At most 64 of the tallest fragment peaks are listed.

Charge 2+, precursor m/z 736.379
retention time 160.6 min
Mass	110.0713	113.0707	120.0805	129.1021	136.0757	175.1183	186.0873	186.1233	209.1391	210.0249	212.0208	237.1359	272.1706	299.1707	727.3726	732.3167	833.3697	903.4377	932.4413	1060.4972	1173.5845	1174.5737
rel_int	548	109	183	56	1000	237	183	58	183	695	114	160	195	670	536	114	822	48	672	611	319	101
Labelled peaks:
m/z 175.1183: y1
m/z 272.1706: y2
m/z 732.3167: y5
m/z 833.3697: y6
m/z 932.4413: y7
m/z 1060.4972: y8
m/z 1173.5845: y9
m/z 186.0873: b2
m/z 299.1707: b3
m/z 727.3726: precursor-H2O++
Candidates, best first:
1. QGLLQVTC(+57.02)WNPR (0.99)
Calculated mass: 1470.7402 Da; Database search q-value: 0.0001; Protein: tRNA (guanine-N(1)-)-methyltransferase (trmD, Q88MV4); Position in protein: 31-42

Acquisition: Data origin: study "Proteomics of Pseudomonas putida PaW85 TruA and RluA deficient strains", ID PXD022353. The sample was sourced from Pseudomonas putida KT2440. Sample conditions: strain: PaW85 (KT2440 isogenic); material: whole cells; genotype: wild type; medium: M9 glucose + casamino acids; time: mid-log phase. Proteolytic enzyme: trypsin. For these measurements the instrument was LTQ Orbitrap XL.